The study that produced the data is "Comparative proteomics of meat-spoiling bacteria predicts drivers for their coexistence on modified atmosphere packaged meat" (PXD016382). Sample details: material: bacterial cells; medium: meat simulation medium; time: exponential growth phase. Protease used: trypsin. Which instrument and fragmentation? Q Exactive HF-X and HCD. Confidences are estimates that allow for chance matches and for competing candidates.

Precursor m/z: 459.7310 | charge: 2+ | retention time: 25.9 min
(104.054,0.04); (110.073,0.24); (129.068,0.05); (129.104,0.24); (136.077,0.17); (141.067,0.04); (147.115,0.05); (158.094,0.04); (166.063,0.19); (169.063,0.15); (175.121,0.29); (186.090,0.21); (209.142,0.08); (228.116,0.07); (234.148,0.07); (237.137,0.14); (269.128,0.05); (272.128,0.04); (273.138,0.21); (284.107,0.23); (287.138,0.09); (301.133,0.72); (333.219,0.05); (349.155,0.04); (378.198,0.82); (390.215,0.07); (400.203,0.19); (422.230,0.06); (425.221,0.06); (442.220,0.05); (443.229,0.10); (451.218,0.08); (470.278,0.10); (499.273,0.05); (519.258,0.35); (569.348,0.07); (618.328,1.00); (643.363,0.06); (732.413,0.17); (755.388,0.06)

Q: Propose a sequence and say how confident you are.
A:
1. YHVENTR	very strong, 98%

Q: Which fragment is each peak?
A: imm(H) = 110.073, imm(Y) = 136.077, y1-NH3 = 158.094, y1 = 175.121, HV-CO internal = 209.142, HV internal = 237.137, a2 = 273.138, b2 = 301.133, y6++ = 378.198, y3 = 390.215, b3 = 400.203, precursor-NH3++ = 451.218, y4 = 519.258, y5 = 618.328, y6 = 755.388

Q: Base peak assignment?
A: That peak, m/z 618.328, is y5: the last 5 residues (VENTR), charge 1+.